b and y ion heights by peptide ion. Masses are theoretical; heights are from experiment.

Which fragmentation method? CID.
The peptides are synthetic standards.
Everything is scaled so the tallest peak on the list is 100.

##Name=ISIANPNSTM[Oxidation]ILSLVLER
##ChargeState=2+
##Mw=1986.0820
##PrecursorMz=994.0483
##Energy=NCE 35
       MZ     Abund       ion
  304.162         2        y2
  314.207         1        b3
  385.245         3        b4
  417.246        18        y3
  499.287        12        b5
  516.314        17        y4
  596.340         1        b6
  629.398         8        y5
  710.383         2        b7
  716.430        30        y6
  744.908        31    y13^2+
  797.415         1        b8
  801.930        25    y14^2+
  829.514        17        y7
  837.448        10    y15^2+
  893.990        12    y16^2+
  898.463         2        b9
  942.598         8        y8
 1045.498         3       b10
 1089.634         8        y9
 1158.582         6       b11
 1190.681        11       y10
 1271.666         8       b12
 1277.713        11       y11
 1358.698         2       b13
 1391.756         5       y12
 1471.782         5       b14
 1488.809       100       y13
 1570.851         8       b15
 1602.852        19       y14
 1673.889         1       y15
 1683.935         2       b16
 1812.978         2       b17

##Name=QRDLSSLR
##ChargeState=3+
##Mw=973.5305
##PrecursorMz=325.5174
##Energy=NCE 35
       MZ     Abund       ion
  143.087         3     b2^2+
  144.605         1     y2^2+
  175.119        11        y1
  188.121        13     y3^2+
  200.601         7     b3^2+
  231.637        28     y4^2+
  257.143        31     b4^2+
  285.167         1        b2
  288.179        27     y5^2+
  288.203        27        y2
  300.659        64     b5^2+
  344.175         5     b6^2+
  345.693         1     y6^2+
  375.235       100        y3
  400.194        22        b3
  423.743         5     y7^2+
  462.267        49        y4
  513.278        21        b4
  575.351         4        y5
  600.310         4        b5
  687.342         1        b6
  690.378         1        y6

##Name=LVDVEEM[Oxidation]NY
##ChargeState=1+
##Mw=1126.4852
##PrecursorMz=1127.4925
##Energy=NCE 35
       MZ     Abund       ion
  328.187         2        b3
  427.255         6        b4
  443.159        31        y3
  556.298        20        b5
  572.202        40        y4
  685.340        48        b6
  701.245        32        y5
  800.313        33        y6
  832.376        87        b7
  915.340        37        y7
  946.419       100        b8
 1014.408         2        y8

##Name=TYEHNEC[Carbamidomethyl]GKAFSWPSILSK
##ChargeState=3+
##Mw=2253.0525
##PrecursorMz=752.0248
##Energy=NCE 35
       MZ     Abund       ion
  234.145         6        y2
  265.118         6        b2
  266.114         1     b4^2+
  274.176         1     y5^2+
  323.135         2     b5^2+
  347.229         5        y3
  394.161         5        b3
  459.258         3     y8^2+
  460.313         7        y4
  496.182         2     b8^2+
  531.220        10        b4
  547.345         5        y5
  560.230        11     b9^2+
  568.311         4    y10^2+
  595.748        46    b10^2+
  632.358         7    y11^2+
  644.398       100        y6
  645.263        38        b5
  660.869        22    y12^2+
  669.283        55    b11^2+
  712.799        37    b12^2+
  740.884        50    y13^2+
  774.305        23        b6
  805.838        33    b13^2+
  830.477        41        y7
  854.365         5    b14^2+
  897.881        15    b15^2+
  917.509        76        y8
  930.957        89    y16^2+
  934.336        22        b7
  954.423        12    b16^2+
  991.357        26        b8
  995.478        78    y17^2+
 1010.965        12    b17^2+
 1054.481        19    b18^2+
 1064.578        48        y9
 1077.010         1    y18^2+
 1119.452        13        b9
 1135.615        35       y10
 1190.490         4       b10
 1263.710         1       y11
 1320.731         1       y12
 1337.558         1       b11
 1424.590         1       b12
 1480.762         1       y13
 1610.669         3       b13

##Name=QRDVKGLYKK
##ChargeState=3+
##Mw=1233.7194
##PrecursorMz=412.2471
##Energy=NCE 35
       MZ     Abund       ion
  143.087         2     b2^2+
  147.113         8        y1
  219.639         1     y3^2+
  250.135         1     b4^2+
  275.208         2        y2
  276.181         1     y4^2+
  285.167         1        b2
  304.692        10     y5^2+
  314.182         6     b5^2+
  342.693         5     b6^2+
  368.739         5     y6^2+
  399.235        19     b7^2+
  400.194       100        b3
  418.274        14     y7^2+
  438.271         3        y3
  475.787        11     y8^2+
  499.262         9        b4
  544.814        38     b9^2+
  551.355         1        y4
  553.838        19     y9^2+
  608.377        21        y5
  627.357         3        b5
  684.379         1        b6
  736.472         3        y6
  797.463         1        b7
  960.526         1        b8

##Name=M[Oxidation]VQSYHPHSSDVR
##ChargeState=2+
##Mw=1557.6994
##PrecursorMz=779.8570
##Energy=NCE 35
       MZ     Abund       ion
  247.111         2        b2
  274.187        56        y2
  375.170         6        b3
  389.214         2        y3
  399.199         1     y7^2+
  430.192         1     b7^2+
  462.202         2        b4
  467.728         2     y8^2+
  476.246         3        y4
  542.237         1     b9^2+
  563.278        12        y5
  585.753         1    b10^2+
  592.776         2    y10^2+
  625.265         2        b5
  643.267         2    b11^2+
  656.805         9    y11^2+
  692.801         1    b12^2+
  700.337         8        y6
  706.339         2    y12^2+
  762.324        63        b6
  797.390       100        y7
  859.377         2        b7
  934.449        34        y8
  996.436         8        b8
 1083.468         3        b9
 1097.512         6        y9
 1170.500         1       b10
 1184.544        10       y10
 1285.527        77       b11
 1312.603         3       y11
 1384.595         4       b12

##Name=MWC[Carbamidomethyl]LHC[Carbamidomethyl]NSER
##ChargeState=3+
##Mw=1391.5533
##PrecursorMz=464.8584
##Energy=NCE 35
       MZ     Abund       ion
  175.119         2        y1
  196.100         1     y3^2+
  253.122         1     y4^2+
  304.162         1        y2
  318.127         9        b2
  333.137         1     y5^2+
  364.654         2     b5^2+
  391.194         1        y3
  401.667         7     y6^2+
  444.669         1     b6^2+
  458.209         8     y7^2+
  478.158         2        b3
  501.691         1     b7^2+
  505.237         1        y4
  538.224        51     y8^2+
  545.207         1     b8^2+
  591.242         1        b4
  609.728         1     b9^2+
  631.264       100     y9^2+
  665.267         6        y5
  728.301         1        b5
  802.326         2        y6
  915.410         1        y7
 1089.406         1        b8

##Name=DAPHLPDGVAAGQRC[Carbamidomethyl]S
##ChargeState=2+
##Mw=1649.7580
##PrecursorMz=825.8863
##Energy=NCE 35
       MZ     Abund       ion
  266.081         1        y2
  284.124         1        b3
  402.188         1     b8^2+
  421.183        14        b4
  422.182         4        y3
  453.217         1     y9^2+
  487.241         1    b10^2+
  534.267        27        b5
  550.240         1        y4
  551.270         1    b12^2+
  559.256         1    y11^2+
  607.262         5        y5
  615.798         4    y12^2+
  631.320         1        b6
  678.299         5        y6
  684.328        15    y13^2+
  693.350         3    b14^2+
  732.854        65    y14^2+
  746.347        11        b7
  749.336         8        y7
  768.373        37    y15^2+
  773.365         6    b15^2+
  803.368         2        b8
  848.404         1        y8
  902.437         4        b9
  905.426        26        y9
  973.474         3       b10
 1020.453         2       y10
 1044.511         3       b11
 1101.532         1       b12
 1117.505       100       y11
 1229.591         1       b13
 1230.590        12       y12
 1367.648         3       y13
 1385.692         1       b14
 1464.701         1       y14

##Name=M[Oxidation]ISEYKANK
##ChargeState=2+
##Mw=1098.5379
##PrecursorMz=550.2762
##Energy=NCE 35
       MZ     Abund       ion
  261.127        26        b2
  261.156        26        y2
  312.179         2     y5^2+
  332.193        13        y3
  348.159         8        b3
  420.202        11     b7^2+
  420.217        11     y7^2+
  460.288        10        y4
  476.759         4     y8^2+
  477.201        10        b4
  477.223        10     b8^2+
  623.351        19        y5
  640.265         4        b5
  752.394        18        y6
  768.360         3        b6
  839.397       100        b7
  839.426       100        y7
  952.510         5        y8
  953.440        17        b8

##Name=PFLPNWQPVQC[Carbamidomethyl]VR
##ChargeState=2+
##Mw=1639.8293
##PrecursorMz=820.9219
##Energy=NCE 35
       MZ     Abund       ion
  245.128        10        b2
  274.187         1        y2
  358.213        17        b3
  434.218         7        y3
  443.732         1     y7^2+
  455.265         1        b4
  536.771         1     y8^2+
  562.277         8        y4
  569.308         3        b5
  593.793         1     y9^2+
  642.319        82    y10^2+
  661.345         1        y5
  698.861        49    y11^2+
  755.388        14        b6
  758.398        83        y6
  772.396         2    y12^2+
  883.446        22        b7
  886.456        31        y7
  980.499         1        b8
 1072.536        13        y8
 1079.567         4        b9
 1186.579         5        y9
 1207.626         4       b10
 1283.631       100       y10
 1367.656         1       b11
 1396.715         5       y11
 1466.725         3       b12
 1543.784         1       y12

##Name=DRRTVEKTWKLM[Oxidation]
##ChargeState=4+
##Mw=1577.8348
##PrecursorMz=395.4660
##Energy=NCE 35
       MZ     Abund       ion
  143.417         1     b3^3+
  166.053         4        y1
  177.100         1     b4^3+
  204.120         1     y3^2+
  210.122         1     b5^3+
  214.622         4     b3^2+
  253.137         1     b6^3+
  265.146         2     b4^2+
  272.135         1        b2
  279.137         4        y2
  295.835         1     b7^3+
  297.159         3     y4^2+
  314.680         6     b5^2+
  317.837         5     y7^3+
  329.517        14     b8^3+
  347.683        13     y5^2+
  350.860        10     y8^3+
  384.542        17     y9^3+
  407.232        14        y3
  411.731         1     y6^2+
  428.236         3        b3
  434.242        22    b10^3+
  436.576         2    y10^3+
  443.249       100     b7^2+
  471.937        24    b11^3+
  476.252         6     y7^2+
  488.610         1    y11^3+
  525.786         1     y8^2+
  529.284         4        b4
  576.310         3     y9^2+
  586.812         1     b9^2+
  593.312        21        y4
  628.353         1        b5
  650.860         1    b10^2+
  654.361         1    y10^2+
  694.359         3        y5
  707.402         1    b11^2+
  757.395         1        b6
  822.454         1        y6
  885.490         1        b7
  951.497         1        y7

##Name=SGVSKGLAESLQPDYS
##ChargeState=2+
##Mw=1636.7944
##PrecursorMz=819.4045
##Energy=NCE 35
       MZ     Abund       ion
  244.129         1        b3
  269.113         2        y2
  331.161         1        b4
  384.140         1        y3
  415.224         1     b9^2+
  459.256         3        b5
  481.193        55        y4
  515.282         1    b11^2+
  516.278         1        b6
  579.312         3    b12^2+
  609.251         9        y5
  629.362         9        b7
  654.328         1    y12^2+
  685.352         4    b14^2+
  697.844         2    y13^2+
  700.399         9        b8
  722.336         2        y6
  747.378         1    y14^2+
  766.883        26    b15^2+
  809.368         7        y7
  829.441        10        b9
  916.473         4       b10
  938.410         5        y8
 1009.447         8        y9
 1029.557        15       b11
 1122.531         1       y10
 1157.616       100       b12
 1179.553         2       y11
 1307.648         1       y12
 1369.696         2       b14
 1394.680         1       y13

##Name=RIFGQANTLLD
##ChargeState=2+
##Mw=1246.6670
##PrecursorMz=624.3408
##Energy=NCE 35
       MZ     Abund       ion
  247.129        12        y2
  270.192         1        b2
  337.193         1     b6^2+
  360.213         2        y3
  394.214         1     b7^2+
  417.261         2        b3
  444.738         5     b8^2+
  461.261         1        y4
  474.282         1        b4
  501.280        36     b9^2+
  557.822       100    b10^2+
  575.304         2        y5
  602.341         6        b5
  646.341         2        y6
  673.378         3        b6
  774.399         1        y7
  787.421         3        b7
  831.421         2        y8
  888.469         7        b8
  978.489         1        y9
 1001.553        34        b9
 1114.637         1       b10

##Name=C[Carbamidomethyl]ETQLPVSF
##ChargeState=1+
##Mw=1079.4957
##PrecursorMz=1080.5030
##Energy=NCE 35
       MZ     Abund       ion
  352.187         1        y3
  391.128         3        b3
  449.239        41        y4
  519.187        11        b4
  562.324        15        y5
  632.271       100        b5
  690.382         3        y6
  729.324         4        b6
  791.430         5        y7
  828.392        46        b7
  915.424        62        b8
  920.472         2        y8